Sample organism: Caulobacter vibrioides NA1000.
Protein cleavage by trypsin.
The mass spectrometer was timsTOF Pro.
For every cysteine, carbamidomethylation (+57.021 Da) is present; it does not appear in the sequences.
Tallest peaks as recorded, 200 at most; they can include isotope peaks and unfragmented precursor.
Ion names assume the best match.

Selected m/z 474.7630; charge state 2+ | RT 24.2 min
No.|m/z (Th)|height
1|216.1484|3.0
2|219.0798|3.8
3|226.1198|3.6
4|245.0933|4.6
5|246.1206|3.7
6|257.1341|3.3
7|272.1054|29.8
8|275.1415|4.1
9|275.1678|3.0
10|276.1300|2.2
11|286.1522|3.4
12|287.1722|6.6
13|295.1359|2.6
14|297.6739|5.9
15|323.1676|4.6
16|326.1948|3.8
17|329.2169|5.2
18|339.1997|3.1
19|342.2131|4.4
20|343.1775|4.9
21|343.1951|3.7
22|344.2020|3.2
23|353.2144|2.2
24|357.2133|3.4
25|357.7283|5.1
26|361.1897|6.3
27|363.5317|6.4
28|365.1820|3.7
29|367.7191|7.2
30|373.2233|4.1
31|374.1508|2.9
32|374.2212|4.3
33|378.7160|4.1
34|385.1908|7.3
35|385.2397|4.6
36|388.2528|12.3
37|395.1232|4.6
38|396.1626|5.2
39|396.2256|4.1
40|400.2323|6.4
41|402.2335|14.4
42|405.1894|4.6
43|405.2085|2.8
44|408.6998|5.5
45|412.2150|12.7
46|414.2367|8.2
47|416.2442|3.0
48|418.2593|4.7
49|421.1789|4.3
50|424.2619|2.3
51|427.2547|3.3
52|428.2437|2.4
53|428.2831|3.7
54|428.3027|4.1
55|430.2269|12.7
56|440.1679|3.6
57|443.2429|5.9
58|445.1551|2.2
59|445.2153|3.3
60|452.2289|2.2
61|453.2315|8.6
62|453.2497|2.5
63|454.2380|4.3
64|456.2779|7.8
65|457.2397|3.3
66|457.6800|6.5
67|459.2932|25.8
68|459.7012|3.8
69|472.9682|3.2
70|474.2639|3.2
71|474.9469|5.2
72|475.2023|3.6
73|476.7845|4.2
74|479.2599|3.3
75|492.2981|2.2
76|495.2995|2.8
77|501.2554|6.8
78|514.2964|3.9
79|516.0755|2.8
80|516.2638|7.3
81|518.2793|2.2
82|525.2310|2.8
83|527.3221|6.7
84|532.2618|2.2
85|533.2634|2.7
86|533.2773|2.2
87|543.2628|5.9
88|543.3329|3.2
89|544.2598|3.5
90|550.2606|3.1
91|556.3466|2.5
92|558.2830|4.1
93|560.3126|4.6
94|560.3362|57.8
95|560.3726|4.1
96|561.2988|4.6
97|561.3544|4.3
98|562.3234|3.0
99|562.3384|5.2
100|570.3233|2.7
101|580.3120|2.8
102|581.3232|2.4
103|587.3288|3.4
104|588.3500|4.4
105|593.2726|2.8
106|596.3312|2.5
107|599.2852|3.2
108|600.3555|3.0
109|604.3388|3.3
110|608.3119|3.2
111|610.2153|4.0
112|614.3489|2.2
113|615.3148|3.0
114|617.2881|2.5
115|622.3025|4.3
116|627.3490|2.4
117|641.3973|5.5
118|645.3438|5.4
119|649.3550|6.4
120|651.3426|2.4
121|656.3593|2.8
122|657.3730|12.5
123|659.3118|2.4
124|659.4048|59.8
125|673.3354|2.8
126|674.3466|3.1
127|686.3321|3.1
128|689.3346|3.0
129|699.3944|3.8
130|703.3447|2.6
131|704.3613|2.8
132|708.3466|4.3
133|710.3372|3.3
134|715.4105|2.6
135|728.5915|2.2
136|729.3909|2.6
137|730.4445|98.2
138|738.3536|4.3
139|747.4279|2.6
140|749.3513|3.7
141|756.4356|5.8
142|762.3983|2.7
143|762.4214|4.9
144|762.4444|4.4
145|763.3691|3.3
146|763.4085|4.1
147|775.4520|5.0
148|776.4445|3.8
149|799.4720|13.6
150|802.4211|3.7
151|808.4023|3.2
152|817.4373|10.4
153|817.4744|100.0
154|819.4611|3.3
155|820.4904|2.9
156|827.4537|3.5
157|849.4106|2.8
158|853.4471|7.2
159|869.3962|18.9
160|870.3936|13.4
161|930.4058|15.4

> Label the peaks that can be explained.
y3+ +AGK = 275.1678 | y4+ +I = 388.2528 | y5+ +A = 459.2932 | y6+ +T = 560.3362 | y7+ +V = 659.4048 | y8+ +A = 730.4445 | y9+ +S = 817.4744 | b2+ +MS = 219.0798 | b7+ = 674.3466 | b9+ +AG = 802.4211 | y7-H2O+ = 641.3973 | y8-NH3++ = 357.2133 | y9-H2O+ = 799.4720 | y9-H2O++ = 400.2323 | b3-H2O+ = 272.1054 | b6-H2O+ = 543.2628 | AVTA internal = 343.1951

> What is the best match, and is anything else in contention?
1. MSAVTAIAGK, probability 99%

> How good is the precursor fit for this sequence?
m/z (calc) = 474.7628; error = +0.5 ppm.